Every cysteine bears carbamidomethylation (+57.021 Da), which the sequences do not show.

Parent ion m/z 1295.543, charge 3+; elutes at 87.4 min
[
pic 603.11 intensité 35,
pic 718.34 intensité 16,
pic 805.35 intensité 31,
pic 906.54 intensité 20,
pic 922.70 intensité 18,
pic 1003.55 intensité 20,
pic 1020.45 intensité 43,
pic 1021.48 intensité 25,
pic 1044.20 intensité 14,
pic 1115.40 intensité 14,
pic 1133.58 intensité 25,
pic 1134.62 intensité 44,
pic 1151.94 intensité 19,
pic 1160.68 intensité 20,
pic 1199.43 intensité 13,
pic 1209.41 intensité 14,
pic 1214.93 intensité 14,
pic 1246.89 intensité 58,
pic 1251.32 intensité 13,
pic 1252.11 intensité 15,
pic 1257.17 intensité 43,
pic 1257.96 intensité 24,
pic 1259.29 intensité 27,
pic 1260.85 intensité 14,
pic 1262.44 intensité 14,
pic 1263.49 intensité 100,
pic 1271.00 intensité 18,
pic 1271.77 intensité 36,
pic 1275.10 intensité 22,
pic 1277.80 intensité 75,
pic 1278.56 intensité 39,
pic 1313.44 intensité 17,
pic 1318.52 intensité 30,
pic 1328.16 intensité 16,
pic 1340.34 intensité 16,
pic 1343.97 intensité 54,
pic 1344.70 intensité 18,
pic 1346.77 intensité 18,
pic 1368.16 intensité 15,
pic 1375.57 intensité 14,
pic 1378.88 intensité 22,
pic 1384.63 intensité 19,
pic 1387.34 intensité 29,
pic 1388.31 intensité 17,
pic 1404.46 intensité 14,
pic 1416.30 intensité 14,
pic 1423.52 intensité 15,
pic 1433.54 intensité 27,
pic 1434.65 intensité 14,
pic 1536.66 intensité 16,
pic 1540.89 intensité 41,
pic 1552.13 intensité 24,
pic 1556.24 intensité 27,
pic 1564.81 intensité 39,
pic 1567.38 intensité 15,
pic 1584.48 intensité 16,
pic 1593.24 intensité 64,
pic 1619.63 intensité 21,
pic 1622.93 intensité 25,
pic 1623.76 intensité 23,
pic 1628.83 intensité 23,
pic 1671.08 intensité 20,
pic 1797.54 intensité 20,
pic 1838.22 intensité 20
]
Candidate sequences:
1. S(+79.97)MSEDAGPQESNPSADDFTSESTSDVLNTSLETVTR - 0.40
2. SMS(+79.97)EDAGPQESNPSADDFTSESTSDVLNTSLETVTR - 0.40
3. SMSEDAGPQES(+79.97)NPSADDFTSESTSDVLNTSLETVTR - 0.10
Protein: Late secretory pathway protein AVL9 homolog (Avl9, Q80U56)
Species: Mus musculus
Fragment ions, taking the likeliest candidate: 603.11: b6-H3PO4, 718.34: y6, 805.35: y7, 906.54: y8, 1003.55: y9-NH3, 1020.45: y9, 1021.48: y9+i, 1044.20: y19^2, 1133.58: y10, 1199.43: b11, 1277.80: b25-H3PO4^2 or y24-H2O^2, 1313.44: b12, 1343.97: y25^2, 1387.34: y26^2, 1433.54: b27^2, 1540.89: b29^2, 1584.48: b30^2 or y30-NH3^2, 1622.93: y15, 1623.76: y15+i

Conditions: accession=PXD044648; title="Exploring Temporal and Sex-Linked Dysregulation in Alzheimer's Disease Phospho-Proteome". Derived from Mus musculus. Proteins were proteolysed with trypsin. Peptides were fragmented with CID and the spectra were recorded on LTQ Orbitrap Elite. Expect fragment mass errors of up to 0.5 m/z.